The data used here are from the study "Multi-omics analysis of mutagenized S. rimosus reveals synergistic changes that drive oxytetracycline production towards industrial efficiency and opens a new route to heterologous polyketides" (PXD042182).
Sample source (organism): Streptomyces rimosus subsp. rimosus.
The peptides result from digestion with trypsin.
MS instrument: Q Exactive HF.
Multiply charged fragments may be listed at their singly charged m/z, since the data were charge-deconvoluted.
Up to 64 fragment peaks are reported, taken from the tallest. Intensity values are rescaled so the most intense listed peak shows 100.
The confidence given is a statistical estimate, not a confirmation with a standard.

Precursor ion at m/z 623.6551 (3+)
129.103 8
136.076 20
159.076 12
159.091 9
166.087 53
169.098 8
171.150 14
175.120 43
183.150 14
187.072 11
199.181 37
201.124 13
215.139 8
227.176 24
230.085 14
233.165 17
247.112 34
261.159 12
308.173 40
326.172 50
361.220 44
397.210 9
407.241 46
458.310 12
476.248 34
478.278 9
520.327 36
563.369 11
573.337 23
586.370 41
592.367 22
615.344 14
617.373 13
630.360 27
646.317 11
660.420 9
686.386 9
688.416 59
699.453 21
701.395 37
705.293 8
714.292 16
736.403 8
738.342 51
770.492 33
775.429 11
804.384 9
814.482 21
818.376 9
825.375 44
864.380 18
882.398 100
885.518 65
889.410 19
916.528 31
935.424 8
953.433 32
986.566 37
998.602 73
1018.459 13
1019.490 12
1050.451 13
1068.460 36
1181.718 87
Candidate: GLHVIAPLDAGSDFDSVR (98%)
Chemical formula: C82H129N23O27
Mass error: +0.3 ppm
Explained intensity: 42%
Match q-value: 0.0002
Measured neutral mass: 1867.943 Da
Stretches of unproven order: G1-H3, A6-P7, D13-F14, S16-V17
What each peak is: {"y1": 175.120, "b3": 308.173, "internal PLD": 326.172, "y3": 361.220, "internal APLD": 397.210, "b4": 407.241, "y4": 476.248, "b5": 520.327, "a7": 660.420, "b7": 688.416, "y6": 738.342, "y7": 825.375, "y8-H2O": 864.380, "y8": 882.398, "b9": 916.528, "y9-H2O": 935.424, "y9": 953.433, "y10-H2O": 1050.451, "y10": 1068.460}